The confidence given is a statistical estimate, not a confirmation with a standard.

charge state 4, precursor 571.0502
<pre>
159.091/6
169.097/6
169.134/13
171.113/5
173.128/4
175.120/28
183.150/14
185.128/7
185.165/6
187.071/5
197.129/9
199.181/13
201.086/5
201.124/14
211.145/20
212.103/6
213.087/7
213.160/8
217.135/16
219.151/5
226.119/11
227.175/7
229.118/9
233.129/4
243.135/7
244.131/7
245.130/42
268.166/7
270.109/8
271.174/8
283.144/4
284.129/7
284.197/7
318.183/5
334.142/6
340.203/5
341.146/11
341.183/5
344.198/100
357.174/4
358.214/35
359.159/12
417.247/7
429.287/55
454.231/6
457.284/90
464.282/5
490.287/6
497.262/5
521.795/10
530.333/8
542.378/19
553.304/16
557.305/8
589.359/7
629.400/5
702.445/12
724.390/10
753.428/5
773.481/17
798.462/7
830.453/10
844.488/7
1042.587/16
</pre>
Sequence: AFDLFPVTHHVEC(cam)VVILER (90%)
Modifications: carbamidomethylation on C13
Bonds covered: 5 of 18
Protein match: RNA methyltransferase (SRIMR7_09785, A0ABY3Z1S0)
Residues: 419-437
Species: Streptomyces rimosus
Precursor neutral mass: 2280.172 Da
Residues whose order the peaks leave open: A1-D3, L4-V14, L17-E18
Fragment assignments:
175.120 y1
334.142 b3
417.247 y3
530.333 y4
629.400 y5

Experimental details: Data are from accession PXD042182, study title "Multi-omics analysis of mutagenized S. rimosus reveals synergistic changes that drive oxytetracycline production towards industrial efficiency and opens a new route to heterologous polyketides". The sample is from Streptomyces rimosus subsp. rimosus. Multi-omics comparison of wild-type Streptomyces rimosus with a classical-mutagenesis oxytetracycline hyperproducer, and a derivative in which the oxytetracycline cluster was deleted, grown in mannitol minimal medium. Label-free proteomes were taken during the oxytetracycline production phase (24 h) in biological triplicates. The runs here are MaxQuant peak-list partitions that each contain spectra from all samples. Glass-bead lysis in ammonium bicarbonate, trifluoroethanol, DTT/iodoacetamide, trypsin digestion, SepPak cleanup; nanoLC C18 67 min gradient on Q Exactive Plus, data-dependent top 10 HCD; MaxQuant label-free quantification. Recorded for this sample: material: cells. Cleavage enzyme: trypsin. The software merged each recognised isotope cluster into one peak at charge 1.